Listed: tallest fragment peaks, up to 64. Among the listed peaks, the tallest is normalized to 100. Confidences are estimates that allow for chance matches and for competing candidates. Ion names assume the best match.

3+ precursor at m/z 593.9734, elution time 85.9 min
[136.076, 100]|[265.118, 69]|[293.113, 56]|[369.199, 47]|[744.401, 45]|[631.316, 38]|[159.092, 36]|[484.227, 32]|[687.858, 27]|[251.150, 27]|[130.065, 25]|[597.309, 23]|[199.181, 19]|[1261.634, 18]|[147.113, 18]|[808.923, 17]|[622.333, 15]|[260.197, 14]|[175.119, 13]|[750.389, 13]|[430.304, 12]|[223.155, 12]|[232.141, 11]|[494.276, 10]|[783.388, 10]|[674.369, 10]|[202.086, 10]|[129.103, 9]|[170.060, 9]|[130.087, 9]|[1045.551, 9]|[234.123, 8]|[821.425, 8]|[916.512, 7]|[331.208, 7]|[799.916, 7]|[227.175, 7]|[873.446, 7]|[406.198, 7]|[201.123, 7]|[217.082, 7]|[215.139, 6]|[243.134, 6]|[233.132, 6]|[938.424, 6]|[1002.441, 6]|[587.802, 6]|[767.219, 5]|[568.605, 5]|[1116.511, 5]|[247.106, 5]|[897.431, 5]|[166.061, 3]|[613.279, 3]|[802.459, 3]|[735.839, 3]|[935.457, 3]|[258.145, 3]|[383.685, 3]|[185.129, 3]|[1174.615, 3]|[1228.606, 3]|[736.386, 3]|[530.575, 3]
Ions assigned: 147.11 is y1, 260.20 is y2, 430.30 is y4, 674.37 is y6, 802.46 is y7, 916.51 is y8, 1045.55 is y9, 587.80 is y10 2+, 1261.63 is y11, 631.32 is y11 2+, 687.86 is y12 2+, 744.40 is y13 2+, 808.92 is y14 2+, 293.11 is b2, 406.20 is b3, 129.10 is y1-H2O, 130.09 is y1-NH3, 799.92 is y14-H2O 2+, 265.12 is a2, 199.18 is internal LL-CO, 201.12 is internal LS, 215.14 is internal EL-CO, 217.08 is internal SE, 227.18 is internal LL, 243.13 is internal EL, 258.15 is internal KE, 136.08 is imm. Y
Peptide call: YELLSEENKEN(+0.98)GIIK
How sure: firm
Mods: deamidation on N11; Monoisotopic mass: 1778.8938 Da; Precursor mass error: +2.6 ppm; Share of listed intensity explained: 57%; Protein match: Bromodomain adjacent to zinc finger domain protein 1A (BAZ1A, Q9NRL2); Residues: 1015-1029; Protein's organism: Homo sapiens; Measured neutral mass: 1778.898 Da; Order taken from the database: E10-N11, G12-I13

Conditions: Organism: Homo sapiens. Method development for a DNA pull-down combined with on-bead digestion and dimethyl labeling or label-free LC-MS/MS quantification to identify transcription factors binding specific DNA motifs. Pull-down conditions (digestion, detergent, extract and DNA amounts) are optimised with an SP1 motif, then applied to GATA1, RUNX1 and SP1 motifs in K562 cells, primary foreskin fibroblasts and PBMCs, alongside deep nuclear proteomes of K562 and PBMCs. Conditions of this sample: material: peripheral blood mononuclear cell nuclear extract; treatment: none (nuclear proteome); extract: nuclear extract, FASP digest; method: label-free, SAX fractionation; fraction: SAX pH 4. Enzymatic digestion was performed using trypsin. Spectra were acquired by HCD fragmentation.